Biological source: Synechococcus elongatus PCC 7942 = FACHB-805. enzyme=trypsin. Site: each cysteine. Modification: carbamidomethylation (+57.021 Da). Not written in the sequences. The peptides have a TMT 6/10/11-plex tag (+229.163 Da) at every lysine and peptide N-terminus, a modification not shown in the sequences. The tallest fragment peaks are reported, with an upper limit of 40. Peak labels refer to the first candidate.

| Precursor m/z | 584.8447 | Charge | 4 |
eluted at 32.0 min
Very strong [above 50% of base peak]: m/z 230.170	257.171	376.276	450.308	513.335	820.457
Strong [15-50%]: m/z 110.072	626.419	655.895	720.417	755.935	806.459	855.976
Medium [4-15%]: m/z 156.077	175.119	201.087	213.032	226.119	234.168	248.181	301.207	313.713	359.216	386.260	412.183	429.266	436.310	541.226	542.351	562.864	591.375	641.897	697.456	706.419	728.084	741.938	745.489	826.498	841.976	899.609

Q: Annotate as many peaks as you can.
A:
m/z 110.072: imm. H
m/z 201.087: EA internal
m/z 226.119: PQ internal
m/z 230.170: intact tag
m/z 257.171: y(2)(2+)
m/z 301.207: b(1)
m/z 313.713: y(3)(2+)
m/z 376.276: y(1)
m/z 412.183: PQGE internal
m/z 429.266: b(2)
m/z 450.308: b(4)(2+)
m/z 513.335: y(2)
m/z 541.226: PQGEE internal
m/z 542.351: b(3)
m/z 562.864: b(6)(2+)
m/z 591.375: b(7)(2+)
m/z 626.419: y(3)
m/z 655.895: b(8)(2+)
m/z 697.456: y(4)
m/z 720.417: b(9)(2+)
m/z 755.935: b(10)(2+)
m/z 820.457: b(11)(2+)
m/z 826.498: y(5)
m/z 855.976: b(12)(2+)
m/z 899.609: b(4)

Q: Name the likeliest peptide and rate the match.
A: AQIKPQGEEAEAIHK
Conf.: high

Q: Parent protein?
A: Protein GrpE (grpE, Q59984), residues 109 to 123 (other genes whose proteins hold it: 1).

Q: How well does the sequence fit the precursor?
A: Calc. m/z 584.8440, error +1.2 ppm.

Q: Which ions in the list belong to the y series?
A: y1, y2, y3, y4 and y5.